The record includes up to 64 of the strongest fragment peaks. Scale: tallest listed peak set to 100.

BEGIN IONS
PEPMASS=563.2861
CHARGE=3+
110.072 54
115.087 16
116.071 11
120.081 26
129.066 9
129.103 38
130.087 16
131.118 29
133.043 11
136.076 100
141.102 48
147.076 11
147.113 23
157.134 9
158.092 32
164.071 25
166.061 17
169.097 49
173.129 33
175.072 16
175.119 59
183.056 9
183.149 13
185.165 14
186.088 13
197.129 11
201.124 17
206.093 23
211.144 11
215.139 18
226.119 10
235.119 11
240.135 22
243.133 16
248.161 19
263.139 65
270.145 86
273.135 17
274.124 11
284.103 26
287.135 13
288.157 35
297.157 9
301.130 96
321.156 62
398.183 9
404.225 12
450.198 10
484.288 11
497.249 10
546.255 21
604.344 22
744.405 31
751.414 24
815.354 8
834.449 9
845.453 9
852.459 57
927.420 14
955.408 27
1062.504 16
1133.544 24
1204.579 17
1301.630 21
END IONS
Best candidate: SSIVPAAGC(+57.02)TPYHVTK - 0.99
Mods: carbamidomethylation on C9 | Chemical formula: C74H118N20O23S | Share of listed intensity explained: 36% | Cleavages seen: 10 of 15 | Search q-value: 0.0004 | Measured neutral mass: 1686.836 Da | Residues whose order the peaks leave open: P5-A6, G8-C9, P11-Y12, H13-V14
Fragment ions: 147.113 [y1], 248.161 [y2], 484.288 [y4], 744.405 [y6], 845.453 [y7], 1062.504 [y9], 1133.544 [y10], 1301.630 [y12], 175.072 [b2], 288.157 [b3], 129.103 [y1-H2O], 130.087 [y1-NH3], 116.071 [y2-NH3^2], 270.145 [b3-H2O], 147.076 [a2], 240.135 [int(PAA)], 297.157 [int(PAAG)], 398.183 [int(PYH)], 497.249 [int(PYHV)], 110.072 [Imm-H], 133.043 [Imm-C(cam)], 136.076 [Imm-Y]

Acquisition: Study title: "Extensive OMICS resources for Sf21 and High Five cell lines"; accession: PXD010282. Species listed for the study: Spodoptera frugiperda and Trichoplusia ni. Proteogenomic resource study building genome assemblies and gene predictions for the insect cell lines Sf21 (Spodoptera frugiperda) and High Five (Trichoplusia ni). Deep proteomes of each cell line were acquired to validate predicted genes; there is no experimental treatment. Sample details: strain: Sf21; material: cells; extract: tryptic peptides, high pH reversed-phase prefractionated; method: MaxQuant Andromeda peak list, HCD FTMS. Digestion of the proteins employed trypsin. Peaks come from MaxQuant's processed lists, in which most multiply charged fragments are given as 1+.